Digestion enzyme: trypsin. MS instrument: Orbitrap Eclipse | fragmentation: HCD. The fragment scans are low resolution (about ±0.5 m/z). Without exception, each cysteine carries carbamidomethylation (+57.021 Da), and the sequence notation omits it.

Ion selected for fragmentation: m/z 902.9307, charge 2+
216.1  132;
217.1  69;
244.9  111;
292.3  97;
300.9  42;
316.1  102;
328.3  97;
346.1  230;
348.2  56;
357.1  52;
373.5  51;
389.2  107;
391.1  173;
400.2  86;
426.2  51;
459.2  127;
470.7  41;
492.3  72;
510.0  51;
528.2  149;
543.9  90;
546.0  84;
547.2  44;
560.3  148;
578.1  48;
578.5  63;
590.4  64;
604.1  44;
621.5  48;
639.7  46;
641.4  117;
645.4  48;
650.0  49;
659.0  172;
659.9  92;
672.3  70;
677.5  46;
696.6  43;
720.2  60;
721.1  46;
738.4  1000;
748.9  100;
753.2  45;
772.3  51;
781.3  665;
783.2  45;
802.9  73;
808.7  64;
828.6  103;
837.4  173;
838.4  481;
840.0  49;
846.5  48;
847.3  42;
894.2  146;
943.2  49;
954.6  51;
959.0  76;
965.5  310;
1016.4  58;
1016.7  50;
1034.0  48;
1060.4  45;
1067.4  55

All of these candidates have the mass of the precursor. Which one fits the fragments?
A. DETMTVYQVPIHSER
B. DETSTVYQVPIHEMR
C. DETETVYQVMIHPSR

Answer A: DETMTVYQVPIHSER. Per candidate, the matched b and y ions number 13 for A, 3 for B and 5 for C.

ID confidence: very high, 99%
Peak annotations:
y3 391.1
y4 528.2
y5 641.4
y6 738.4
y7 837.4
y8 965.5
y13(2+) 781.3
b2 244.9
b3 346.1
b5 578.1
b9 1067.4
b4-H2O 459.2
b5-H2O 560.3
precursor-H2O(2+) 894.2